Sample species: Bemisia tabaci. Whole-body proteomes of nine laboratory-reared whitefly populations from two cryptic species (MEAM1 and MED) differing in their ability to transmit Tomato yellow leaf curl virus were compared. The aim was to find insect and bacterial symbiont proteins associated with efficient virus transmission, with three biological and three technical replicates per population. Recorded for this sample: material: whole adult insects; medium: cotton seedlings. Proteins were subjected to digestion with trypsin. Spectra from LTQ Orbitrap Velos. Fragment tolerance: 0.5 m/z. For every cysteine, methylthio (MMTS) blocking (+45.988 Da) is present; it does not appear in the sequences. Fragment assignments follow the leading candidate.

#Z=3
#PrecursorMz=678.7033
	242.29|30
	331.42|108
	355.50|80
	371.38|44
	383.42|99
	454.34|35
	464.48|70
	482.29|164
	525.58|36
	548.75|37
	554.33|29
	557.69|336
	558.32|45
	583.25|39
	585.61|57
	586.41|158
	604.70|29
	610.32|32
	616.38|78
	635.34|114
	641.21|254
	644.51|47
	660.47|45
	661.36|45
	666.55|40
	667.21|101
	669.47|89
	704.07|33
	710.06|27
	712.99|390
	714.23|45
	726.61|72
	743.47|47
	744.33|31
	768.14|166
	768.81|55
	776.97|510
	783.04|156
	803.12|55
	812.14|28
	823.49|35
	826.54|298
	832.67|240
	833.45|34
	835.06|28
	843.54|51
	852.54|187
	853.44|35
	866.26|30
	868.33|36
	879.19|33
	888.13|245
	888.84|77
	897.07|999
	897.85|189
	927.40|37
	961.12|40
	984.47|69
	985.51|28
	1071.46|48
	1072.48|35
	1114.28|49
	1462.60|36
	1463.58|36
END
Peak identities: 242.29 b2+, 331.42 y3+, 371.38 b3+, 464.48 y8++, 482.29 b8++, 554.33 b10++, 583.25 b5+, 616.38 y5+, 641.21 y17+++, 669.47 y12++ or a6+, 710.06 b13++, 726.61 y13++, 783.04 y14++, 803.12 b14++, 826.54 b7+, 832.67 y15++, 852.54 b15++, 888.13 y16-H2O++, 897.07 y16++, 961.12 y17++, 984.47 y9+, 985.51 y9+ 13C
Top candidate: IKEVINEHSGPTIWVPSK
Match confidence: confident
Modified residues: none
Elemental formula: C93H148N24O27
Share of listed intensity explained: 49%
Bonds covered: 12 of 17
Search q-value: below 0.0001
From protein: Disks large 1 tumor suppressor protein (BEMITA_LOCUS1942, A0A9P0A353)
Location: 491-508
Taxon: Bemisia tabaci
Precursor neutral mass: 2033.088 Da